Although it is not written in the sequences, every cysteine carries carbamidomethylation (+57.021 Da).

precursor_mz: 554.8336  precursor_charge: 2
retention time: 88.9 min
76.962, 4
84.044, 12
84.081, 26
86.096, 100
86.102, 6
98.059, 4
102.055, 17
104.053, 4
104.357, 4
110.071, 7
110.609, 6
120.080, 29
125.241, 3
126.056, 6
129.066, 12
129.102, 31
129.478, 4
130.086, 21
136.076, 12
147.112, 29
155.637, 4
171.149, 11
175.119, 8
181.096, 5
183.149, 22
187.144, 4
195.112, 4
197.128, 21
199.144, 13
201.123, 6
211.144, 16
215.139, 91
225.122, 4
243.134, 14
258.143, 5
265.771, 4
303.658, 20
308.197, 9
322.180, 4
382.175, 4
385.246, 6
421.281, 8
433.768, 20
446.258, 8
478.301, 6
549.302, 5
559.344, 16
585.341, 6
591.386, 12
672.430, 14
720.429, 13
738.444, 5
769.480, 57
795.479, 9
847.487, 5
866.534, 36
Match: EIPPLLGLEK
Assignment confidence: 99%
Modified residues: none
Formula: C52H89N11O15
Monoisotopic mass: 1107.6540 Da
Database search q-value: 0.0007
From protein: HAUS augmin-like complex subunit 4 (HAUS4, Q9H6D7)
Position in protein: 135-144
Precursor neutral mass: 1107.653 Da
Annotation: 84.044: immonium E-H2O, 84.081: immonium K-NH3, 86.096: immonium L/I, 102.055: a1, 129.102: y1-H2O, 130.086: y1-NH3, 147.112: y1, 183.149: int. IP-CO, 195.112: int. PP, 211.144: int. IP, 215.139: a2, 225.122: b2-H2O, 243.134: b2, 258.143: y2-H2O, 308.197: int. IPP, 322.180: b3-H2O, 385.246: y7++, 421.281: int. IPPL, 433.768: y8++, 446.258: y4, 478.301: int. PPLLG, 559.344: y5, 591.386: int. PPLLGL, 672.430: y6, 720.429: b7, 769.480: y7, 866.534: y8

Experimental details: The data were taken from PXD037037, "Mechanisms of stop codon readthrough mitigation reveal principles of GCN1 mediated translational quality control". The study covers Caenorhabditis elegans and Homo sapiens. Protease used: trypsin. Setup: Q Exactive HF, HCD.